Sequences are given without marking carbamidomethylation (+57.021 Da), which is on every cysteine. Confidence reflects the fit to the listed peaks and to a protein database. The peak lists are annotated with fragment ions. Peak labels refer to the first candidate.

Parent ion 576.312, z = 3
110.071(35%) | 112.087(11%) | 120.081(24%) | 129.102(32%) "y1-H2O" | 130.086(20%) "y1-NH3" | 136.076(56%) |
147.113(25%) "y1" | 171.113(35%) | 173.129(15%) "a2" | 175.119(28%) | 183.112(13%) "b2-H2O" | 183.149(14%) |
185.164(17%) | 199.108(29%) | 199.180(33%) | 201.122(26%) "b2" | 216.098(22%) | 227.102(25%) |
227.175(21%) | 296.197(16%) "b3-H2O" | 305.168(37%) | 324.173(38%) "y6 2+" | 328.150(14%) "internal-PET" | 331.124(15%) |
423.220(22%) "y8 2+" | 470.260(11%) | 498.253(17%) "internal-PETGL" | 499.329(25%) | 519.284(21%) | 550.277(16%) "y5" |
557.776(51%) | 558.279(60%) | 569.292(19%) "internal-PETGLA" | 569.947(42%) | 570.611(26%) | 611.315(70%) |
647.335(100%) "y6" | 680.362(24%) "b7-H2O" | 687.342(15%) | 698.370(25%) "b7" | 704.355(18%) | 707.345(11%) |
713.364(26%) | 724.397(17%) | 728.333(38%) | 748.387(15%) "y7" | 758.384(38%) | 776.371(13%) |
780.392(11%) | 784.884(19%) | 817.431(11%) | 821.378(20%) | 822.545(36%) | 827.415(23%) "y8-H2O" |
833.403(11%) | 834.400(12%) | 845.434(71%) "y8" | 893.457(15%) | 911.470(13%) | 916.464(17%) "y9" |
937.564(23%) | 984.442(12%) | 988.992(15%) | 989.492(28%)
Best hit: ISLPETGLAPTPSSQTK 99%
PTMs: none
Molecular formula: C75H127N19O27
Intensity explained: 33%
Cleavages seen: 8 of 16
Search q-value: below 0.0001
Protein: Protein piccolo (Pclo, Q9QYX7)
Order taken from the database: I1-S2, L3-G7, S13-T16

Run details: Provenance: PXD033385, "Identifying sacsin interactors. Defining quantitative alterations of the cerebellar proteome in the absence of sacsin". Species in the dataset: Homo sapiens and Mus musculus. The sample: strain: C57BL/6; material: cerebellum; genotype: wild type; extract: whole tissue lysate (8 M urea); method: Orbitrap Exploris 480. Protease: trypsin. Precursor fragmentation: HCD.